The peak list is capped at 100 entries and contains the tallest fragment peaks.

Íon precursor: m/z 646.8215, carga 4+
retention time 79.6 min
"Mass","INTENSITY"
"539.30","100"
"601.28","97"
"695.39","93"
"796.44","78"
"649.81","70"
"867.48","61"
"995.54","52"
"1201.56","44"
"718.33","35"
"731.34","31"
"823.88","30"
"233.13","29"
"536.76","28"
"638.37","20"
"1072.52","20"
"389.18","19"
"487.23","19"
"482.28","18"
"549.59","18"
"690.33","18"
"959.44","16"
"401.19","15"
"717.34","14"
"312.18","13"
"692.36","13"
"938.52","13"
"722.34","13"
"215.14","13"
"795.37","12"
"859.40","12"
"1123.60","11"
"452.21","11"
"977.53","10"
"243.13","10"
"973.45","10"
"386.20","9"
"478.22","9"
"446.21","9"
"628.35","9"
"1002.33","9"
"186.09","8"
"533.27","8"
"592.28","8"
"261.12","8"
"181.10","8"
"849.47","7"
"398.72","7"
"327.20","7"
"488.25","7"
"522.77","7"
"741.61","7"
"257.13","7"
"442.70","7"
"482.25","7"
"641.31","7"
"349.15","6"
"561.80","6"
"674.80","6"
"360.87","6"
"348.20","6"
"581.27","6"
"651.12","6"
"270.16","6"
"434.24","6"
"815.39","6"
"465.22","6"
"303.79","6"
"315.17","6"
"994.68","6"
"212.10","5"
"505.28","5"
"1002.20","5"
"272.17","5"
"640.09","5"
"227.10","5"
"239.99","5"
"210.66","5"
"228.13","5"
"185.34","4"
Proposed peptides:
1) IESHNHPSAVEPYQGAATGVGGIHR: firm, 99%
Modified residues: none; Formula: C111H170N36O36; Precursor mass error: -0.4 ppm; Share of listed intensity explained: 85%; Protein's organism: Chlorobaculum tepidum; Order taken from the database: I1-E2, S3-N5, P7-A9, G22-I23, H24-R25
Marked peaks: 186.09: internal QG, 215.14: a2, 227.10: internal EP, 228.13: internal GGI, 233.13: internal PY-28, 243.13: b2, 257.13: internal QGA, 261.12: internal PY, 270.16: y5(2+), 312.18: y2, 315.17: internal TGVG, 327.20: internal VGGI, 348.20: y7(2+), 349.15: internal YQG, 389.18: internal PYQ, 398.72: y8(2+), 401.19: b11(3+), 434.24: y9(2+), 442.70: b8-18(2+), 446.21: internal PYQG, 478.22: b9-18(2+), 482.28: y4, 487.23: b9(2+), 536.76: b10(2+), 539.30: y5, 549.59: b15(3+), 581.27: b5, 592.28: b11-18(2+), 601.28: b11(2+), 638.37: y6, 649.81: b12(2+), 690.33: a6, 692.36: y14(2+), 695.39: y7, 718.33: b6, 722.34: b13-18(2+), 731.34: b13(2+), 795.37: b14(2+), 796.44: y8, 823.88: b15(2+), 849.47: y9-18, 859.40: b16(2+), 867.48: y9, 938.52: y10, 973.45: b9, 977.53: y11-18, 995.54: y11, 1072.52: b10, 1123.60: y12, 1201.56: b11

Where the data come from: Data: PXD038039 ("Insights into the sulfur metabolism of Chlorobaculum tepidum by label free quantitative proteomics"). Sample source (organism): Chlorobaculum tepidum TLS. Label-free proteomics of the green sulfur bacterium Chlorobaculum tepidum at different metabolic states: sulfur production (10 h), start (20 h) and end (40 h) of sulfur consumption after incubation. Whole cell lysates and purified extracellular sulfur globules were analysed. The protease here was trypsin. Frag. method: HCD.